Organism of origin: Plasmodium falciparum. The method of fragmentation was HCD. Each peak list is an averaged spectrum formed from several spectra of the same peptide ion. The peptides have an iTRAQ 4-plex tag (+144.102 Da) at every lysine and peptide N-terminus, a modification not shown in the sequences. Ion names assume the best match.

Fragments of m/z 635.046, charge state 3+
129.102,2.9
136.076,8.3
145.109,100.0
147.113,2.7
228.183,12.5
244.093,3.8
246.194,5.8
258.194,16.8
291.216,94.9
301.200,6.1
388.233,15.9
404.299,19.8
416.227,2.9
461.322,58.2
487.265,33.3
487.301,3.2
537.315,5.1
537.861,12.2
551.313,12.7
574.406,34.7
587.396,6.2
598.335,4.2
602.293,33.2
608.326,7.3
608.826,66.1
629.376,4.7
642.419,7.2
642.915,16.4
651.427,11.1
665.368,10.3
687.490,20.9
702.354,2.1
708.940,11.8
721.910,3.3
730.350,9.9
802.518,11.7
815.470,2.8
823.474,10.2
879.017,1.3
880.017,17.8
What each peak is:
291.216 y1 +K
404.299 y2 +L
461.322 y3 +G
574.406 y4 +L
687.490 y5 +I
802.518 y6 +D
537.861 y7++ +K
587.396 y8++ +V
651.427 y9++ +Q
708.940 y10++ +D
823.474 y12++ +ND
258.194 b1 +L
487.265 b3 +ND
602.293 b4 +D
730.350 b5 +Q
551.313 b7++ +VK
608.826 b8++ +D
665.368 b9++ +I
721.910 b10++ +L
642.419 y9-H2O++
642.915 y9-NH3++
702.354 a5
629.376 prec-NH3+++
244.093 DQ internal
388.233 KD internal
487.301 VKD internal
145.109 tag ion
Plausible peptides:
#1 LNDDQVKDILGLK [99%]
Formula: C76[13C]9H147N20[15N]3O25; Calculated monoisotopic mass: 1902.1151 Da; Explained intensity: 89%; Cleavages seen: 11 of 12; Protein match: Endoplasmic reticulum-resident calcium binding protein (ERC, Q8IIR7); Position in protein: 44-56; Taxon: Plasmodium falciparum